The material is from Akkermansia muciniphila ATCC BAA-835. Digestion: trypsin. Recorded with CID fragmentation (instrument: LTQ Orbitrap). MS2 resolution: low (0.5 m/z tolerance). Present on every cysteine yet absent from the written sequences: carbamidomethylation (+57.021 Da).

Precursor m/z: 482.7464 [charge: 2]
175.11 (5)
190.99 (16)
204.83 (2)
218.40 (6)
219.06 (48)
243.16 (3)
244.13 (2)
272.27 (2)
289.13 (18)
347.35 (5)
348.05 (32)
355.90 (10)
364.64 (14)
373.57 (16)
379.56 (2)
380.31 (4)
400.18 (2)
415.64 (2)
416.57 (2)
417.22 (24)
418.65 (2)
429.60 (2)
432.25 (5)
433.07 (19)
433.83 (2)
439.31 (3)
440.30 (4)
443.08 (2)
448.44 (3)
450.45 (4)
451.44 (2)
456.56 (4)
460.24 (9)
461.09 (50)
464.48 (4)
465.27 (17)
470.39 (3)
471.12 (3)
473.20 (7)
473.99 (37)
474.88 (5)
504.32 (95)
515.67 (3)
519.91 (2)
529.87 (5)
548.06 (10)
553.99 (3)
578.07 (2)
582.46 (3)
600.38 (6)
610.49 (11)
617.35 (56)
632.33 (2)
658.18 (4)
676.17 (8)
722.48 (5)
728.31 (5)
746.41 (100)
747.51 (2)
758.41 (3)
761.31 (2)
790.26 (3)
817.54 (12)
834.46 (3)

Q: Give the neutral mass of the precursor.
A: 963.478 Da = 2 × (m/z − 1.00728).

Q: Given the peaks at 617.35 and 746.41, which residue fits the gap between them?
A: The spacing comes out at 129.06. That corresponds to glutamate (E), residue mass 129.04.

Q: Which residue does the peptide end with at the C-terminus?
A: R (arginine).

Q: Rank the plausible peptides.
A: FAELSQNR
Certainty: firm
Other possibilities: nothing close

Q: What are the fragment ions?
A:
  746.41 y6
  504.32 y4
  617.35 y5
  461.09 b4
  219.06 b2
  473.99 parent-H2O++
  348.05 b3
  417.22 y3
  289.13 y2
  190.99 a2
  373.57 y6++
  364.64 y6-H2O++
  817.54 y7
  548.06 b5
  676.17 b6
  600.38 y5-NH3
  175.11 y1
  728.31 y6-H2O
  790.26 b7
  747.51 y6 13C